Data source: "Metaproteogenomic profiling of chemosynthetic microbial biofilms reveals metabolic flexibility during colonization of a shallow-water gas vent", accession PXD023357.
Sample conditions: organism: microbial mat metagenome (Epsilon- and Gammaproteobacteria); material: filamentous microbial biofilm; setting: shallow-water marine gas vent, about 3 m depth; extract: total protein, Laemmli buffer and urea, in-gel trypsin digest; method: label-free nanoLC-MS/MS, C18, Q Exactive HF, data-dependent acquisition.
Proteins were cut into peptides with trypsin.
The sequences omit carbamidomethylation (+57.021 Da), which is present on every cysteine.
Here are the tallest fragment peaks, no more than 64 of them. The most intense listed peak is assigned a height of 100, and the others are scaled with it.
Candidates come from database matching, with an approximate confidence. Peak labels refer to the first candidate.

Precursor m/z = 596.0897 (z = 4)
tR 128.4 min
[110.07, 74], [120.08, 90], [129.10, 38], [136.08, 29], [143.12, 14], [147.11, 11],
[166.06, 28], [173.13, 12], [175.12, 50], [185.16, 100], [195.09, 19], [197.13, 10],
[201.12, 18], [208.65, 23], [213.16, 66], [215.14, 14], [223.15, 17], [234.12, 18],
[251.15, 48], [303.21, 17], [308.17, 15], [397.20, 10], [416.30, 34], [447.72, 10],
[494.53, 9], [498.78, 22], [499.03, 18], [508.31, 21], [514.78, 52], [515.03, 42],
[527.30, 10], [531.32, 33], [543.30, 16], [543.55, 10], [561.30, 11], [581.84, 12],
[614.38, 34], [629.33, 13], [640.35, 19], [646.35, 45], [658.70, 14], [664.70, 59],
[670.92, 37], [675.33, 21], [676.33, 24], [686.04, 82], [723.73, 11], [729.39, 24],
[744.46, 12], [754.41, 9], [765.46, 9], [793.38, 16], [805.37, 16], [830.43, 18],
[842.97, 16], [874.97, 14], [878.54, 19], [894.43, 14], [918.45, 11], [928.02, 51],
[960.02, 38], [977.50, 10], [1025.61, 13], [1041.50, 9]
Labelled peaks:
175.12	y1+ +R
303.21	y2+ +K
416.30	y3+ +L
208.65	y3++
531.32	y4+ +D
646.35	y5+ +D
793.38	y6+ +M(+15.99)
397.20	y6++
894.43	y7+ +T
447.72	y7++
1041.50	y8+ +F
874.97	y14++
960.02	y16++ +GL
640.35	y16+++
686.04	y17+++ +H
514.78	y17++++
723.73	y18+++ +I
213.16	b2+ +LV
614.38	b11++
670.92	b12++ +I
744.46	b13++ +F
629.33	y5-NH3+
729.39	y6-CH4SO+
830.43	y7-CH4SO+
977.50	y8-CH4SO+
842.97	y14-CH4SO++
928.02	y16-CH4SO++
185.16	a2+
195.09	int. HG
223.15	int. IH-CO
251.15	int. IH
308.17	int. IHG
110.07	immonium H
120.08	immonium F
515.03	y17++++ isotope
Proposed sequence: LVIHGLVERPLIFTM(+15.99)DDLKR (confidence 99%)
Modifications: oxidation on M15 | Calculated mass: 2380.3301 Da | Precursor error: -0.2 ppm | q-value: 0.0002 | Order not shown by the fragments: L1-V2, G5-L6, V7-L11